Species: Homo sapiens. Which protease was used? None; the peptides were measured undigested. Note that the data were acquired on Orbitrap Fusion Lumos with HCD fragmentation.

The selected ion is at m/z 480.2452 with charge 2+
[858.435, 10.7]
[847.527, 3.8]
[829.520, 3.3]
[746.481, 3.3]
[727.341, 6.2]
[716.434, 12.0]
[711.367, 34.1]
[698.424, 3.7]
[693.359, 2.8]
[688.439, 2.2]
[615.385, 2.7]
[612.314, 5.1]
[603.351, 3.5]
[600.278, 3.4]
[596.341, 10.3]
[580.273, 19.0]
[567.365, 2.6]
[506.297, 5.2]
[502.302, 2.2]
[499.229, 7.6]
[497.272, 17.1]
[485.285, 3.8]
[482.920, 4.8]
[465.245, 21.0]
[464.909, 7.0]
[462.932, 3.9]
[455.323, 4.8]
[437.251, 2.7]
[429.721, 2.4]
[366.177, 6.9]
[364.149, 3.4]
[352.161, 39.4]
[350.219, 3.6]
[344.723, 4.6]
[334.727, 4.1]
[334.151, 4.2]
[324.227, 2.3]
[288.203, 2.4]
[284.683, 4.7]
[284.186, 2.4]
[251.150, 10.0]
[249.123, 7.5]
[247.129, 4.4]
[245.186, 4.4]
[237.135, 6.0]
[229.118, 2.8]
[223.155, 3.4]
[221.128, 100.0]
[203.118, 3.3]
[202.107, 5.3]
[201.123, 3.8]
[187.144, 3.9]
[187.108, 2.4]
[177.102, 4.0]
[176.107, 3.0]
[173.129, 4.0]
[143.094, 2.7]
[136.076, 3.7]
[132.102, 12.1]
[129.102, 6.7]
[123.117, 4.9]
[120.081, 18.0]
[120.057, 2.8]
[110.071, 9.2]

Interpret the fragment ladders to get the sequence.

The precursor's neutral mass is 958.476 Da, given m/z 480.2452 and charge 2+.

y series, reading in from the C-terminus, initial value water plus a proton (19.018):
y1 132.102: +113.084 = L/I
y2 247.129: +115.027 = D
y4 497.272: +250.143 = a gap that fits H + L/I (order open)
y5 596.341: +99.069 = V
y6 711.367: +115.026 = D
y7 858.435: +147.068 = F
Final y -> MH+: 101.05 = T

b-ion series, N-terminus onward, starting at 1.007 (a proton):
b2 249.123: +248.116 = a gap that fits F + T (order open)
b3 364.149: +115.026 = D
b5 600.278: +236.129 = a gap that fits H + V (order open)
Going from the last b ion to the whole peptide (MH+ minus water): 341.19 = a gap, left open

Between the cleavages of b 600.278 and y 497.272, by the precursor mass: 137.06 = H
Between the cleavages of b 600.278 and y 247.129, by the precursor mass: 113.08 = L/I

This spectrum was matched to TFDVHLDL, which has a computed mass of 958.476 Da. These steps cannot tell L from I.

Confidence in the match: almost certain, 99%
Peak identities:
m/z 110.071: immonium H
m/z 120.081: immonium F
m/z 132.102: y1
m/z 221.128: a2
m/z 223.155: HL-CO internal
m/z 229.118: y2-H2O
m/z 237.135: VH internal
m/z 247.129: y2
m/z 249.123: b2
m/z 251.150: HL internal
m/z 350.219: VHL internal
m/z 352.161: DVH internal
m/z 364.149: b3
m/z 366.177: HLD internal
m/z 429.721: y7++
m/z 465.245: DVHL internal
m/z 497.272: y4
m/z 499.229: FDVH internal
m/z 596.341: y5
m/z 600.278: b5
m/z 693.359: y6-H2O
m/z 711.367: y6
m/z 858.435: y7